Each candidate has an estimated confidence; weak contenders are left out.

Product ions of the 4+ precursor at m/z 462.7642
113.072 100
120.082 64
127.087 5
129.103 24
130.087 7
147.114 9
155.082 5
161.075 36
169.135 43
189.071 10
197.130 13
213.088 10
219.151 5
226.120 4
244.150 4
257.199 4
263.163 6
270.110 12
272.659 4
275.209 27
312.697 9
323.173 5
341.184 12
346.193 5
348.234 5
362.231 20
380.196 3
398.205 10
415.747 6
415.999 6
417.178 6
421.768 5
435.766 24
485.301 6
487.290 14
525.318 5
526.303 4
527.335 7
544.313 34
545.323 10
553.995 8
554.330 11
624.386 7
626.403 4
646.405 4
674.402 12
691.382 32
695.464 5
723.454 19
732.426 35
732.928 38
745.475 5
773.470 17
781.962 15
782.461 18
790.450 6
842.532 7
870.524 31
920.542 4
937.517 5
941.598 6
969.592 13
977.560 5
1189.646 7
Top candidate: GMPVTARVVFVFGPDKK (confidence 0.99)
Intensity explained: 53%
Source protein: Peroxiredoxin-6 (PRDX6, P30041)
Organism: Homo sapiens
Residues whose order the peaks leave open: G1-M2, T5-V9, P14-D15
Peak identities:
| m/z | ion |
|---|---|
| 120.08 | imm. F |
| 732.93 | y13 2+ isotope |
| 161.08 | a2 |
| 732.43 | y13 2+ |
| 544.31 | y5 |
| 691.38 | y6 |
| 275.21 | y2 |
| 129.10 | y1-H2O |
| 782.46 | y14 2+ isotope |
| 781.96 | y14 2+ |
| 487.29 | y4 |
| 341.18 | internal-PDK |
| 270.11 | internal-GPD |
| 554.33 | y15 3+ isotope |
| 189.07 | b2 |
| 398.21 | internal-GPDK |
| 147.11 | y1 |
| 554.00 | y15 3+ |
| 130.09 | y1-NH3 |
| 624.39 | internal-PVTARV |
| 417.18 | internal-FGPD |
| 416.00 | y15 4+ isotope |
| 790.45 | y7 |
| 415.75 | y15 4+ |
| 525.32 | internal-PVTAR |
| 937.52 | y8 |
| 346.19 | y6 2+ |
| 244.15 | y4 2+ |
| 257.20 | y2-H2O |
| 526.30 | y5-H2O |
| 272.66 | y5 2+ |

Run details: Origin (species): Homo sapiens. The digesting enzyme was trypsin. Acquired with HCD fragmentation.